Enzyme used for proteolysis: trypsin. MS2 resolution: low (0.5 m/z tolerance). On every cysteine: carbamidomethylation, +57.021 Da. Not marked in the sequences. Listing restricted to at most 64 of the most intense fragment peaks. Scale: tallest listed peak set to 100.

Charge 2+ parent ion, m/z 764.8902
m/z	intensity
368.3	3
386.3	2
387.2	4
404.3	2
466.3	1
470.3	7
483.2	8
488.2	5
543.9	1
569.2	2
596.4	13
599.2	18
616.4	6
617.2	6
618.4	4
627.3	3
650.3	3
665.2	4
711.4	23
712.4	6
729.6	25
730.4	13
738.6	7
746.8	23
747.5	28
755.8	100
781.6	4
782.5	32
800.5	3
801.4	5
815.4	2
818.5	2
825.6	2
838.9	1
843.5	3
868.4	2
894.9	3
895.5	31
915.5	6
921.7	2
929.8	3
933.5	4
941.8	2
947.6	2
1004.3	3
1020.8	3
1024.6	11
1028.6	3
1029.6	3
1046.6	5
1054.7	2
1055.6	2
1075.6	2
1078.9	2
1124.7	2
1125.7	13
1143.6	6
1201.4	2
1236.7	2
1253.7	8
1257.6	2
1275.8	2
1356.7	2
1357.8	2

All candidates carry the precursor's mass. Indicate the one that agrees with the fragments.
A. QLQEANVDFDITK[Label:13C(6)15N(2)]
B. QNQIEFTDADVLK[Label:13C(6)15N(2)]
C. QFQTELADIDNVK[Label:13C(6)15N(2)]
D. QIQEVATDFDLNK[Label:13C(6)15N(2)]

C fits best. The number of matched b and y ions is 1 for A, 0 for B, 16 for C and 1 for D.

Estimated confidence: firm, 99%
Fragment matches:
755.8,p-H2O++
782.5,y7
895.5,y8
747.5,b6
711.4,y6
596.4,y5
1125.7,y10
1024.6,y9
483.2,y4
1253.7,y11
617.2,b5-NH3
712.4,y6 isotope
1143.6,b10-H2O
915.5,b8-H2O
616.4,b5-H2O
488.2,b4-NH3
801.4,b7-NH3
1046.6,b9
933.5,b8
387.2,b3-NH3
1029.6,b9-NH3
627.3,y11++
800.5,b7-H2O
1028.6,b9-H2O
368.3,y3
1357.8,b12-NH3
1356.7,b12-H2O
404.3,b3
818.5,b7
1257.6,b11-H2O